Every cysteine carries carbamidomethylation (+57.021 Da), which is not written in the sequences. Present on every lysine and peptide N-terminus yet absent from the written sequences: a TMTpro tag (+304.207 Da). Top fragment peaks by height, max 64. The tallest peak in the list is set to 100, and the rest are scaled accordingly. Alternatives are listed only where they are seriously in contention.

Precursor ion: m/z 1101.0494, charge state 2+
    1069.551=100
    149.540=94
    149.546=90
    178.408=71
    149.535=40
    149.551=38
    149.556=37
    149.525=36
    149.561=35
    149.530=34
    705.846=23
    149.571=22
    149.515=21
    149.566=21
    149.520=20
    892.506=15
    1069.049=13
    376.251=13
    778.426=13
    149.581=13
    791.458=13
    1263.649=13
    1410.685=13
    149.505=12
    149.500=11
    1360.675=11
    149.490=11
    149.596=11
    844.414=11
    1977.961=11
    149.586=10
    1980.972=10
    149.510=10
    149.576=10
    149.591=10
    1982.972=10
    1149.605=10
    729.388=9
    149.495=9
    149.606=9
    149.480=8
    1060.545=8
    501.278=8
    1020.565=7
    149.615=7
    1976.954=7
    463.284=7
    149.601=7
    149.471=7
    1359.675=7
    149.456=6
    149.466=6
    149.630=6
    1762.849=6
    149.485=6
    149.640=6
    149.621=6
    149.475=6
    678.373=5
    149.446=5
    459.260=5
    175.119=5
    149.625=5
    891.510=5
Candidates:
1. ASLSDLSSLDDVEGM(+15.99)SVR - very likely
Modified residues: oxidation on M15
Source protein: E3 ubiquitin-protein ligase RNF34 (RNF34, Q969K3)
Position in protein: 253-270
Taxon: Homo sapiens
Measured neutral mass: 2200.084 Da
Order taken from the database: L3-D5, S7-V17
Ion assignments: y1 (175.119), b1 (376.251), b2 (463.284), y5-CH4SO (501.278), y7-CH4SO (729.388), b5 (778.426), y8-CH4SO (844.414), b6 (891.510), prec-CH4SO²⁺ (1069.049), y13-CH4SO (1359.675)

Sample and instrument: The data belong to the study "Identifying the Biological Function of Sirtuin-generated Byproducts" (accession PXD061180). The sample analysed here came from Homo sapiens. Recorded for this sample: strain: HCT116; material: cell lysate; extract: soluble fraction after 48-58 °C heat gradient; multiplexed treatments: water control, O-acetyl-ADP-ribose, ADP-ribose, nicotinamide, NAD, AMP (1 mM each). The proteins were cleaved with trypsin. The measurements used Orbitrap Fusion Lumos as the mass spectrometer and HCD for fragmentation.